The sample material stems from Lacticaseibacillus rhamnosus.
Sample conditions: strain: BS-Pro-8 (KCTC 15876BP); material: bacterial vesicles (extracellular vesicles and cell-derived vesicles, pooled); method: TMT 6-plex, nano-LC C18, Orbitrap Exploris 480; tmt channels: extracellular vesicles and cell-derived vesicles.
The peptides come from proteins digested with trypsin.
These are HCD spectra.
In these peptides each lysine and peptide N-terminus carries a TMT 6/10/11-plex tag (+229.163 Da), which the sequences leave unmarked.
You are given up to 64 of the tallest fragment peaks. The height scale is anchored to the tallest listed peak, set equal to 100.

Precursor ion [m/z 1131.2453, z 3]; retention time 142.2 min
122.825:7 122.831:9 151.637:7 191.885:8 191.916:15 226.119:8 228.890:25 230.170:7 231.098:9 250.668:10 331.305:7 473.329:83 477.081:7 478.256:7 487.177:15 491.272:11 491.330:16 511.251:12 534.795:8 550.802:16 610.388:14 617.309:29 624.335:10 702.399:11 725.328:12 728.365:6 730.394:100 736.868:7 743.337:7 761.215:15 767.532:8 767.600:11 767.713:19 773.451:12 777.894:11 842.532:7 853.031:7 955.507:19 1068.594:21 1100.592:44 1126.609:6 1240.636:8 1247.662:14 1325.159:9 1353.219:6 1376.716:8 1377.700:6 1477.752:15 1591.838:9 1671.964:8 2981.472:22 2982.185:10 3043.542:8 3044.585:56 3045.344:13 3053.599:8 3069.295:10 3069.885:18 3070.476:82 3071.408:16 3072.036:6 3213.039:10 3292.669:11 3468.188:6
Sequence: DTGNIPQLGDMTVTEITEFPTEYHPK
Chance of being right: 0.90
Mods: only the fixed ones
Theoretical neutral mass: 3390.7059 Da
Intensity explained: 42%
Backbone bonds with an ion: 12 of 25
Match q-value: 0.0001
Organism: Lacticaseibacillus rhamnosus
Measured neutral mass: 3390.714 Da
Ions assigned: 230.17 whole tag | 473.33 y(2) | 511.25 internal-PQLGD | 550.80 y(7)(2+) | 610.39 y(3) | 617.31 b(4) | 624.34 y(8)(2+) | 702.40 a(5) | 725.33 internal-PTEYHP | 730.39 b(5) | 773.45 y(4) | 955.51 b(7) | 1068.59 b(8) | 1100.59 y(7) | 1240.64 b(10) | 1247.66 y(8) | 1376.72 y(9) | 1477.75 y(10)